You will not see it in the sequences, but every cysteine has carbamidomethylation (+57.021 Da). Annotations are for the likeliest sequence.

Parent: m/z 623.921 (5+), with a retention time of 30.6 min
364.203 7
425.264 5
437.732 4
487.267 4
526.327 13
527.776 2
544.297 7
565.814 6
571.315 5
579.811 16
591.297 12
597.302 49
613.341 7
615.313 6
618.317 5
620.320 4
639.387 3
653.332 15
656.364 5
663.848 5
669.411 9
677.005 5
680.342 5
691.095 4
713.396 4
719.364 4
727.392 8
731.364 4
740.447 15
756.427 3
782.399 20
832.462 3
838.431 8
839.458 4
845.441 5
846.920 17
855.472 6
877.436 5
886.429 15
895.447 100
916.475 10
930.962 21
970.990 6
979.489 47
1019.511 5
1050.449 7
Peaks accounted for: 364.203 [b6^2+], 425.264 [y3], 437.732 [b7^2+], 487.267 [b8^2+], 544.297 [b9^2+], 579.811 [b10^2+], 597.302 [y14^3+], 618.317 [b16^3+], 620.320 [prec-H2O^5+], 639.387 [y5], 653.332 [y16^3+], 663.848 [b12^2+], 677.005 [y17^3+], 680.342 [y11-H2O^2+], 727.392 [b6], 740.447 [y6], 782.399 [y12^2+], 838.431 [y7-NH3], 846.920 [y13^2+], 855.472 [y7], 886.429 [y14-H2O^2+], 895.447 [y14^2+], 930.962 [y15^2+], 970.990 [y16-NH3^2+], 979.489 [y16^2+]
Top hit: NKLYAHFVNAPAPEWNRDHDTLTHLR, probability 99%
Mods: none; Molecular formula: C140H207N43O39; Monoisotopic mass: 3114.5536 Da; Matched intensity: 77%

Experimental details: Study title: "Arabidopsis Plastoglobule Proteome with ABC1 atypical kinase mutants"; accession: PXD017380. The sample originates from Arabidopsis thaliana. The sample: strain: Col-0; time: 2.5 weeks growth; medium: soil, 16 hour photoperiod. Proteins were proteolysed with trypsin. The instrument used was Q Exactive.